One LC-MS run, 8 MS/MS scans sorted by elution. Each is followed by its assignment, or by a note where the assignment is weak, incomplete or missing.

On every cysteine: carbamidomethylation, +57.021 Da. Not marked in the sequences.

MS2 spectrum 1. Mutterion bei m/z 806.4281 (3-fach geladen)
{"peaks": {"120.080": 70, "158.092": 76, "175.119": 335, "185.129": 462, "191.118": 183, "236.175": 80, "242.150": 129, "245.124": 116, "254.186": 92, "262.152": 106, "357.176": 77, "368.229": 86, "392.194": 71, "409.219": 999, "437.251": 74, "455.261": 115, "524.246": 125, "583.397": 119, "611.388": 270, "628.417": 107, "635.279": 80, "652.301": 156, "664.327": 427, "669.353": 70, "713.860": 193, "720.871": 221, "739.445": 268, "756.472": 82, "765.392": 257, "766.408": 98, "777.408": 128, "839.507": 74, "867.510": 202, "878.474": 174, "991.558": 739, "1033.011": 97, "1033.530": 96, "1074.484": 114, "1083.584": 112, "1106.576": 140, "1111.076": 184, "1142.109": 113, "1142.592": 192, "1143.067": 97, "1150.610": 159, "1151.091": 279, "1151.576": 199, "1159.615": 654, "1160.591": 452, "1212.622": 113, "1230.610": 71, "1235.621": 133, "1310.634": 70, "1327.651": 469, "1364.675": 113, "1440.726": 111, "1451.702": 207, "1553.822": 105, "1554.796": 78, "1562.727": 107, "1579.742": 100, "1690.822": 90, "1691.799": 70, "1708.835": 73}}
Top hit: [Dimethyl]-APK[Dimethyl]GGSK[Dimethyl]QQSEEDLLLQDFSR [very likely, 90%]
Matched peaks: [(175.119, "y1"), (262.152, "y2"), (409.219, "y3"), (524.246, "y4"), (652.301, "y5"), (765.392, "y6"), (878.474, "y7"), (991.558, "y8"), (1106.576, "y9"), (1235.621, "y10"), (1364.675, "y11"), (1451.702, "y12"), (1579.742, "y13"), (1033.011, "y18 2+"), (1111.076, "y19 2+"), (1159.615, "y20 2+"), (713.860, "b13 2+"), (158.092, "y1-NH3"), (245.124, "y2-NH3"), (392.194, "y3-NH3"), (635.279, "y5-NH3"), (1562.727, "y13-NH3"), (1150.610, "y20-H2O 2+"), (1151.091, "y20-NH3 2+"), (242.150, "int. LQ"), (254.186, "int. PK[Dimethyl]"), (357.176, "int. LQD"), (368.229, "int. PK[Dimethyl]GG"), (455.261, "int. PK[Dimethyl]GGS"), (611.388, "int. PK[Dimethyl]GGSK[Dimethyl]"), (120.080, "immonium F")]

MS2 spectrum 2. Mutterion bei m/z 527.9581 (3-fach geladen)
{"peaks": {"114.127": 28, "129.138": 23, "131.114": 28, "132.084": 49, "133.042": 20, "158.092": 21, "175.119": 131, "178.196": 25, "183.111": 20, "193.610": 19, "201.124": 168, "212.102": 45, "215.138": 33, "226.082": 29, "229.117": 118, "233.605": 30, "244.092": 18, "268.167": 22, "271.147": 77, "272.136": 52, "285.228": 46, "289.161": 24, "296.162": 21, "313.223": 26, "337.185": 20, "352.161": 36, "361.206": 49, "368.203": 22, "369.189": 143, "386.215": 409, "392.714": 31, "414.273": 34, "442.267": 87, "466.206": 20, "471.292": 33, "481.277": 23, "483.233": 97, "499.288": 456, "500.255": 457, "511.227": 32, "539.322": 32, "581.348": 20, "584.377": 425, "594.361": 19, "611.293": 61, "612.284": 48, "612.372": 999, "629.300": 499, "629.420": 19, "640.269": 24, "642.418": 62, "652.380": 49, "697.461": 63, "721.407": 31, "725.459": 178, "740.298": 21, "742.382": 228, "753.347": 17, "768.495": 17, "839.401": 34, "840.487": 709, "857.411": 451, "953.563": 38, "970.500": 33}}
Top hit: K[Dimethyl]GVEGLIDIENPNR [very likely, 85%]; another sequence or form [long shot, 15%]
Matched peaks: [(175.119, "y1"), (289.161, "y2"), (386.215, "y3"), (193.610, "y3 2+"), (500.255, "y4"), (629.300, "y5"), (742.382, "y6"), (857.411, "y7"), (970.500, "y8"), (313.223, "b3"), (442.267, "b4"), (499.288, "b5"), (612.372, "b6"), (725.459, "b7"), (840.487, "b8"), (953.563, "b9"), (158.092, "y1-NH3"), (272.136, "y2-NH3"), (368.203, "y3-H2O"), (369.189, "y3-NH3"), (483.233, "y4-NH3"), (611.293, "y5-H2O"), (612.284, "y5-NH3"), (839.401, "y7-H2O"), (481.277, "b5-H2O"), (594.361, "b6-H2O"), (129.138, "a1"), (285.228, "a3"), (414.273, "a4"), (471.292, "a5"), (584.377, "a6"), (697.461, "a7"), (201.124, "int. VE-CO"), (212.102, "int. NP"), (226.082, "int. EN-H2O"), (229.117, "int. VE"), (244.092, "int. EN")]

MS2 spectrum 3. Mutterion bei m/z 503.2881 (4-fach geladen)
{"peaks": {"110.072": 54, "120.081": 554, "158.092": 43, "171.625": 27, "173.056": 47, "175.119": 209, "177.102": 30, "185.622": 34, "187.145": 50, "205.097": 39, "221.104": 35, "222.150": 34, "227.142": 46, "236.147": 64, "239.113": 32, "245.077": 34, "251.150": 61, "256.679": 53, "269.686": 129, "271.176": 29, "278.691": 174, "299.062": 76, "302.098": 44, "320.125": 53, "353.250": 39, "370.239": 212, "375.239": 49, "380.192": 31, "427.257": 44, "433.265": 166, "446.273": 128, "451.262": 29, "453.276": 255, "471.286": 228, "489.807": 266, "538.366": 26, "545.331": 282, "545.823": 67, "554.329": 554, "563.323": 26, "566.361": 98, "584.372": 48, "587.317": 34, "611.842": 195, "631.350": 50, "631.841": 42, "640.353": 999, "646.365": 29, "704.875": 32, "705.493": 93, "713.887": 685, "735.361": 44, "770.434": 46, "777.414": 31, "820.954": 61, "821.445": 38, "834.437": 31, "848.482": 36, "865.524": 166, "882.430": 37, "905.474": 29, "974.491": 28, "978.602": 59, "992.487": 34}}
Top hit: [Dimethyl:2H(4)]-SLHTLFGDELCK[Dimethyl:2H(4)]VASLR [very likely, 90%]
Matched peaks: [(175.119, "y1"), (375.239, "y3"), (446.273, "y4"), (705.493, "y6"), (353.250, "y6 2+"), (865.524, "y7"), (433.265, "y7 2+"), (978.602, "y8"), (489.807, "y8 2+"), (554.329, "y9 2+"), (611.842, "y10 2+"), (640.353, "y11 2+"), (713.887, "y12 2+"), (770.434, "y13 2+"), (820.954, "y14 2+"), (370.239, "b3"), (185.622, "b3 2+"), (471.286, "b4"), (236.147, "b4 2+"), (584.372, "b5"), (158.092, "y1-NH3"), (271.176, "y2-NH3"), (631.350, "y11-H2O 2+"), (631.841, "y11-NH3 2+"), (704.875, "y12-H2O 2+"), (453.276, "b4-H2O"), (227.142, "b4-H2O 2+"), (566.361, "b5-H2O"), (173.056, "int. GD"), (177.102, "int. FG-CO"), (205.097, "int. FG"), (221.104, "int. HT-H2O"), (239.113, "int. HT"), (245.077, "int. DE"), (251.150, "int. LH"), (302.098, "int. GDE"), (320.125, "int. FGD"), (110.072, "immonium H"), (120.081, "immonium F")]

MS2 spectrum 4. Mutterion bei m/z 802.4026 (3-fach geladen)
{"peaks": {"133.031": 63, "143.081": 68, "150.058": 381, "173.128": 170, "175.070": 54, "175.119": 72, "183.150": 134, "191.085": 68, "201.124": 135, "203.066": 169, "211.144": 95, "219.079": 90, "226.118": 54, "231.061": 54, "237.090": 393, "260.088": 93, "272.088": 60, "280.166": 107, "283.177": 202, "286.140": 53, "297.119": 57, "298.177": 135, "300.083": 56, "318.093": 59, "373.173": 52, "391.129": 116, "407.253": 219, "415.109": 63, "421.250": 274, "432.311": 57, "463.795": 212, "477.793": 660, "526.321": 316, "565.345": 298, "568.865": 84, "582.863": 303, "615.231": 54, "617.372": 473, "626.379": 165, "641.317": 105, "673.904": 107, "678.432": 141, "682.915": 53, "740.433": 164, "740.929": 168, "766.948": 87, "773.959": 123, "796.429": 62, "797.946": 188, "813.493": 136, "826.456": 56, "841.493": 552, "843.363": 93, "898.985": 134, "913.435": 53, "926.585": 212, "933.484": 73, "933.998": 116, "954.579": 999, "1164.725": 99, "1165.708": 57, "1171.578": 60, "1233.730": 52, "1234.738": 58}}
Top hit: [Dimethyl]-KHK[Dimethyl]DLYLPLSLDDSDSLGDSM [very likely, 85%]; another sequence or form [long shot, 15%]
Matched peaks: [(150.058, "y1"), (237.090, "y2"), (565.345, "b4"), (283.177, "b4 2+"), (678.432, "b5"), (841.493, "b6"), (421.250, "b6 2+"), (954.579, "b7"), (477.793, "b7 2+"), (526.321, "b8 2+"), (1164.725, "b9"), (582.863, "b9 2+"), (626.379, "b10 2+"), (682.915, "b11 2+"), (740.433, "b12 2+"), (797.946, "b13 2+"), (898.985, "b15 2+"), (219.079, "y2-H2O"), (391.129, "y4-H2O"), (432.311, "b3-H2O"), (1233.730, "b10-H2O"), (617.372, "b10-H2O 2+"), (933.484, "b16-H2O 2+"), (926.585, "a7"), (173.128, "int. LS-CO"), (175.070, "int. DS-CO"), (183.150, "int. LP-CO"), (201.124, "int. LS"), (203.066, "int. DS"), (211.144, "int. LP"), (231.061, "int. DD"), (260.088, "int. GDS"), (280.166, "int. PLS-H2O"), (286.140, "int. LGD"), (298.177, "int. PLS"), (300.083, "int. DDS-H2O"), (318.093, "int. DDS"), (373.173, "int. DSLG"), (641.317, "int. PLSLDD"), (740.929, "b12 2+ iso1"), (1234.738, "b10-H2O iso1")]

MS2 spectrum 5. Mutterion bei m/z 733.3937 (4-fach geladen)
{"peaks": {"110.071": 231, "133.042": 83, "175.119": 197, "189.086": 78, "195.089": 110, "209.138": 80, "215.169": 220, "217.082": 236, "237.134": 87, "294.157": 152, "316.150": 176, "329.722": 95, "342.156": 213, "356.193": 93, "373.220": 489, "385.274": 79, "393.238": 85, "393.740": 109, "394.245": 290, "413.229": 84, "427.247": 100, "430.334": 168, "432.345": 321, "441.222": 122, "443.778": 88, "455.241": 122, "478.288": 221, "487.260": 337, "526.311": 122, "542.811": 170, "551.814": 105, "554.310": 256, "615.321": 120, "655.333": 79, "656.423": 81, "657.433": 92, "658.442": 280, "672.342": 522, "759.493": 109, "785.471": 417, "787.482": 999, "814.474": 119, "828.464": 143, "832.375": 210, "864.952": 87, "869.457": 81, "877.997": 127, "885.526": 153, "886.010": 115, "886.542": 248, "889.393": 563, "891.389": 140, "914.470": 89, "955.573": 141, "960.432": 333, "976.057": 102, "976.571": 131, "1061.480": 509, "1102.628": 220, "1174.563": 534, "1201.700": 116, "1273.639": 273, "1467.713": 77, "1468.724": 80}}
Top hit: [Dimethyl:2H(4)]-AK[Dimethyl:2H(4)]VAPEEVSEVIFGHVLTAGCGQNPTR [toss-up, 40%]; another sequence or form [toss-up, 60%]
Matched peaks: [(175.119, "y1"), (373.220, "y3"), (487.260, "y4"), (615.321, "y5"), (672.342, "y6"), (832.375, "y7"), (889.393, "y8"), (960.432, "y9"), (1061.480, "y10"), (1174.563, "y11"), (1273.639, "y12"), (1467.713, "y14"), (356.193, "y3-NH3"), (294.157, "int. GHV"), (316.150, "int. EVS"), (342.156, "int. FGH"), (441.222, "int. FGHV"), (455.241, "int. IFGH"), (110.071, "immonium H"), (133.042, "immonium C(cam)"), (1468.724, "y14 iso1")]

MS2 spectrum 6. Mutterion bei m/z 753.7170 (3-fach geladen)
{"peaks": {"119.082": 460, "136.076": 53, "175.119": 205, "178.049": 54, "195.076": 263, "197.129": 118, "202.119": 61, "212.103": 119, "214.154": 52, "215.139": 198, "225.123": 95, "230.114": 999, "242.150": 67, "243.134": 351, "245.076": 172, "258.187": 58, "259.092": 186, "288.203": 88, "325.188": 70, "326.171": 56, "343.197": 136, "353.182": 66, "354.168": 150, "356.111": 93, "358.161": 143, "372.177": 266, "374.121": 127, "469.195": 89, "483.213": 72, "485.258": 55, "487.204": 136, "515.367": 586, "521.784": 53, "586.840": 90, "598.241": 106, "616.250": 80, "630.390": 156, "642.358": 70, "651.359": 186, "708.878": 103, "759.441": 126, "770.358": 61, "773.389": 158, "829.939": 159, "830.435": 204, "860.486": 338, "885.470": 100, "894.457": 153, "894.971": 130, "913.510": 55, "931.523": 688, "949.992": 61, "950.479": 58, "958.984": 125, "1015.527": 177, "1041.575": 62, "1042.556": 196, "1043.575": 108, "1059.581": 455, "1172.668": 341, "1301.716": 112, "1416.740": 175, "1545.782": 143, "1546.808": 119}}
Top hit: TQLEELEDELQATEDAK[Dimethyl]LR [very likely, 90%]
Matched peaks: [(175.119, "y1"), (288.203, "y2"), (515.367, "y4"), (258.187, "y4 2+"), (630.390, "y5"), (759.441, "y6"), (860.486, "y7"), (931.523, "y8"), (1059.581, "y9"), (1172.668, "y10"), (586.840, "y10 2+"), (1301.716, "y11"), (651.359, "y11 2+"), (1416.740, "y12"), (708.878, "y12 2+"), (1545.782, "y13"), (773.389, "y13 2+"), (829.939, "y14 2+"), (894.457, "y15 2+"), (958.984, "y16 2+"), (1015.527, "y17 2+"), (230.114, "b2"), (343.197, "b3"), (214.154, "y3-NH3 2+"), (913.510, "y8-H2O"), (1041.575, "y9-H2O"), (1042.556, "y9-NH3"), (521.784, "y9-NH3 2+"), (642.358, "y11-H2O 2+"), (950.479, "y16-NH3 2+"), (212.103, "b2-H2O"), (325.188, "b3-H2O"), (326.171, "b3-NH3"), (202.119, "a2"), (215.139, "int. LE-CO"), (225.123, "int. LE-H2O"), (242.150, "int. QL"), (243.134, "int. LE"), (245.076, "int. ED"), (259.092, "int. EE"), (354.168, "int. LEE-H2O"), (356.111, "int. EDE-H2O"), (358.161, "int. LED"), (372.177, "int. LEE"), (374.121, "int. EDE"), (485.258, "int. LEEL"), (487.204, "int. ELED"), (830.435, "y14 2+ iso1")]

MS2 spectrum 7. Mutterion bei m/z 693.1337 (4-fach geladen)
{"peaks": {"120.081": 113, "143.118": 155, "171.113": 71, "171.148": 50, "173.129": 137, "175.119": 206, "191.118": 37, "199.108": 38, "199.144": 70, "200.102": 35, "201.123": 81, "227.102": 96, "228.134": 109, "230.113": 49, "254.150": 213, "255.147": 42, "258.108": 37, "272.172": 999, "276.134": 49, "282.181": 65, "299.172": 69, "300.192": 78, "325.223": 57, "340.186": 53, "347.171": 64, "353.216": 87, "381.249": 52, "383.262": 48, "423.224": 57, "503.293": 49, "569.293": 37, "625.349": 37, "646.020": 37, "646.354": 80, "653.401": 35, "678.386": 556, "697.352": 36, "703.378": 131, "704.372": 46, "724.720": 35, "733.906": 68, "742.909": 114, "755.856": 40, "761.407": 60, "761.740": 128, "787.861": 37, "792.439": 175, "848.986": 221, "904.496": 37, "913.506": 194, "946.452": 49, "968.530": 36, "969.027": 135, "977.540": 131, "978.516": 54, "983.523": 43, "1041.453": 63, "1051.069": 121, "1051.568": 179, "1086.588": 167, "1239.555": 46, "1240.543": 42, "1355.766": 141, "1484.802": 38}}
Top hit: GLTVVQAFQELVEPK[Dimethyl]K[Dimethyl]QDAESLQR [very likely, 85%]; another sequence or form [long shot, 15%]
Matched peaks: [(175.119, "y1"), (503.293, "y4"), (703.378, "y6"), (946.452, "y8"), (1355.766, "y11"), (678.386, "y11 2+"), (1484.802, "y12"), (742.909, "y12 2+"), (792.439, "y13 2+"), (848.986, "y14 2+"), (913.506, "y15 2+"), (977.540, "y16 2+"), (1051.069, "y17 2+"), (1086.588, "y18 2+"), (625.349, "y21 4+"), (171.113, "b2"), (733.906, "y12-H2O 2+"), (904.496, "y15-H2O 2+"), (968.530, "y16-H2O 2+"), (969.027, "y16-NH3 2+"), (254.150, "b3-H2O"), (353.216, "b4-H2O"), (143.118, "a2"), (171.148, "int. VV-CO"), (173.129, "int. TV-CO"), (199.108, "int. EP-CO"), (199.144, "int. VV"), (200.102, "int. QA"), (201.123, "int. TV"), (227.102, "int. EP"), (228.134, "int. VQ"), (230.113, "int. QE-CO"), (258.108, "int. QE"), (276.134, "int. FQ"), (282.181, "int. TVV-H2O"), (299.172, "int. VQA"), (300.192, "int. TVV"), (347.171, "int. QAF"), (653.401, "int. PK[Dimethyl]K[Dimethyl]QD"), (120.081, "immonium F"), (1051.568, "y17 2+ iso1")]

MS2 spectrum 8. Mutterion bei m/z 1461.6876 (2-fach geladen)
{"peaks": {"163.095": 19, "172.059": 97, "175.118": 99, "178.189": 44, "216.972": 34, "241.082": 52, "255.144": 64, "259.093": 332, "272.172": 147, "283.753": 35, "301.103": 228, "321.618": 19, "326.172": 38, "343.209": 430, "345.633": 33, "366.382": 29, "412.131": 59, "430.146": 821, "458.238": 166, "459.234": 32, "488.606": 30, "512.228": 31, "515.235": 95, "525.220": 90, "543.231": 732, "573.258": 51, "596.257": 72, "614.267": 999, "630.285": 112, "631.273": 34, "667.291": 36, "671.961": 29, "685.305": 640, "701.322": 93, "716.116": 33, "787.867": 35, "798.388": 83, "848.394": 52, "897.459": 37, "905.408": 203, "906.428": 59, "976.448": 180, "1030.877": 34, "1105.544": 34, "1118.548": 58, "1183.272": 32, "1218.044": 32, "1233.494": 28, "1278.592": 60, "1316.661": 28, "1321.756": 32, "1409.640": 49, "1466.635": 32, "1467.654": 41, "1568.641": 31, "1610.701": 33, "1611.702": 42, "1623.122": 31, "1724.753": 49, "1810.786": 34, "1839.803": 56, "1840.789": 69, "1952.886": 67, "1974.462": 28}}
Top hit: [Dimethyl]-VDDELTALVVDNGSGMCK[Dimethyl]AGFGGDDAPR [very likely, 90%]
Matched peaks: [(175.118, "y1"), (272.172, "y2"), (343.209, "y3"), (458.238, "y4"), (573.258, "y5"), (630.285, "y6"), (1118.548, "y11"), (1278.592, "y12"), (1409.640, "y13"), (1466.635, "y14"), (1610.701, "y16"), (1724.753, "y17"), (1839.803, "y18"), (701.322, "b6"), (255.144, "y2-NH3"), (1611.702, "y16 iso1")]

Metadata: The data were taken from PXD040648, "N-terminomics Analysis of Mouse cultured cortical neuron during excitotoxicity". The sample material stems from Mus musculus. Sample conditions: strain: C57BL/6; material: primary cortical neurons (embryonic, 7 days in vitro); medium: neurobasal medium with B27; extract: N-terminal peptide enrichment (TAILS); fraction: fraction 2. Proteins were subjected to digestion with trypsin. Which instrument and fragmentation? LTQ Orbitrap and HCD.